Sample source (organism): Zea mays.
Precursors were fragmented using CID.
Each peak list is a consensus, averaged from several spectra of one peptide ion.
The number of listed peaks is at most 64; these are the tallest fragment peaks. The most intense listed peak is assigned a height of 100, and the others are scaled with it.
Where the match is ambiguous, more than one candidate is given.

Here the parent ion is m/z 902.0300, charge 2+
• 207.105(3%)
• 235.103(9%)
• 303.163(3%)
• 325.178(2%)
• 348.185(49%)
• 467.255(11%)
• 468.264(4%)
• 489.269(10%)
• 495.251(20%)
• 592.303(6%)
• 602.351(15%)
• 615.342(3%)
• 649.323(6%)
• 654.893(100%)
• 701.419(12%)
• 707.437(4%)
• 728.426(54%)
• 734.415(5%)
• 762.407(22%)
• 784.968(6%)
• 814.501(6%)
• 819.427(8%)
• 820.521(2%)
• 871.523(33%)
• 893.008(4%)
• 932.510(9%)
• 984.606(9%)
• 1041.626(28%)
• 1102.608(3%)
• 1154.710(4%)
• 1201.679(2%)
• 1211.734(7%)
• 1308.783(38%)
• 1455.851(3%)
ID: AYIFPGLGLGLVISGAVR (prob. 0.99)
Modifications: none | Formula: C86H139N21O21 | Monoisotopic mass: 1802.0454 Da | Cleavages seen: 12 of 17 | From protein: NADP-dependent malic enzyme, chloroplastic (MOD1, P16243) | Protein positions: 538-555 | Organism: Zea mays
Interpreted peaks:
• 207.105(3%) "?"
• 235.103(9%) "b2+"
• 303.163(3%) "?"
• 325.178(2%) "int PGLG"
• 348.185(49%) "b3+"
• 467.255(11%) "a4+"
• 468.264(4%) "a4+ iso1"
• 489.269(10%) "y5+"
• 495.251(20%) "b4+"
• 592.303(6%) "b5+"
• 602.351(15%) "y6+"
• 615.342(3%) "?"
• 649.323(6%) "b6+"
• 654.893(100%) "y14++"
• 701.419(12%) "y7+"
• 707.437(4%) "?"
• 728.426(54%) "y15++"
• 734.415(5%) "a7+"
• 762.407(22%) "b7+"
• 784.968(6%) "y16++"
• 814.501(6%) "y8+"
• 819.427(8%) "b8+"
• 820.521(2%) "?"
• 871.523(33%) "y9+"
• 893.008(4%) "p-H2O++"
• 932.510(9%) "b9+"
• 984.606(9%) "y10+"
• 1041.626(28%) "y11+"
• 1102.608(3%) "b11+"
• 1154.710(4%) "y12+"
• 1201.679(2%) "b12+"
• 1211.734(7%) "y13+"
• 1308.783(38%) "y14+"
• 1455.851(3%) "y15+"